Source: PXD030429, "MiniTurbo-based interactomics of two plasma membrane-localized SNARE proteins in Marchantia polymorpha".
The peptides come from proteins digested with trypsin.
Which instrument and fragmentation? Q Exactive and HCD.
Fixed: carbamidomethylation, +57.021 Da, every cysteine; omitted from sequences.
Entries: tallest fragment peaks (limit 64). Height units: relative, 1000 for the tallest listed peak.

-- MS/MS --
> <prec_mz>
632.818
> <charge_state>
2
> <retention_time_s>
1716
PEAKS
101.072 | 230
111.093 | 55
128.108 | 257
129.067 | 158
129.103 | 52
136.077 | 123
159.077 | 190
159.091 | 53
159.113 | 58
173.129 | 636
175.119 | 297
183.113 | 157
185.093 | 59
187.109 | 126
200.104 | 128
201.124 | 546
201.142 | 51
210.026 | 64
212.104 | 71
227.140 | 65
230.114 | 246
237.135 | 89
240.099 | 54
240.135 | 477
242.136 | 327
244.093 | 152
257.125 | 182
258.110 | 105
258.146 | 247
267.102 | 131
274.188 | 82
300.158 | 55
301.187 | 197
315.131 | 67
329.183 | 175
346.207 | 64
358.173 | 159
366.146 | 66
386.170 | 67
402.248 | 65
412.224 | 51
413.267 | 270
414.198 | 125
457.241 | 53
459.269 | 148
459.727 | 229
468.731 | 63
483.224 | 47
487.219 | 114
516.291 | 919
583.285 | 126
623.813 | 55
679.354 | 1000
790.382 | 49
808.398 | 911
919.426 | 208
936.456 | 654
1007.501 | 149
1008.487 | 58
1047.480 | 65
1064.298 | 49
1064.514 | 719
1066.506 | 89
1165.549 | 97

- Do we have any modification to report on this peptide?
  Negative.

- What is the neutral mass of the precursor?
  The m/z less the proton mass (1.00728), all multiplied by 2, is 1263.621 Da.

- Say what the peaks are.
  175.12: y1; 274.19: y2; 402.25: y3; 459.27: y4; 516.29: y5; 679.35: y6; 808.40: y7; 936.46: y8; 468.73: y8 2+; 1007.50: y9; 1064.51: y10; 583.29: y11 2+; 201.12: b2; 258.15: b3; 329.18: b4; 457.24: b5; 790.38: y7-H2O; 919.43: y8-NH3; 459.73: y8-H2O 2+; 1047.48: y10-NH3; 183.11: b2-H2O; 240.14: b3-H2O; 173.13: a2; 301.19: a4; 623.81: precursor-H2O 2+; 129.07: internal GA; 159.08: internal TG; 200.10: internal AQ; 212.10: internal TGA-H2O; 230.11: internal TGA; 240.10: internal QE-H2O; 257.13: internal GAQ; 258.11: internal QE; 358.17: internal TGAQ; 386.17: internal GAQE; 101.07: immonium Q; 136.08: immonium Y

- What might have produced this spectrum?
  1) VTGAQEYGGQVR 99%

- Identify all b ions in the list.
  b2, b3, b4 and b5.

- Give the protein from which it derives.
  EF-hand domain-containing protein (AXG93_4201s1330, A0A176WD80), residues 414 to 425 (not unique: other genes encoding it, 1).

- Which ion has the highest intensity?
  m/z 679.354, ion y6, the last 6 residues (YGGQVR), charge 1+.

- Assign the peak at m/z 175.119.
  mz=175.119; ion=y1; description=the last residue (R), charge 1+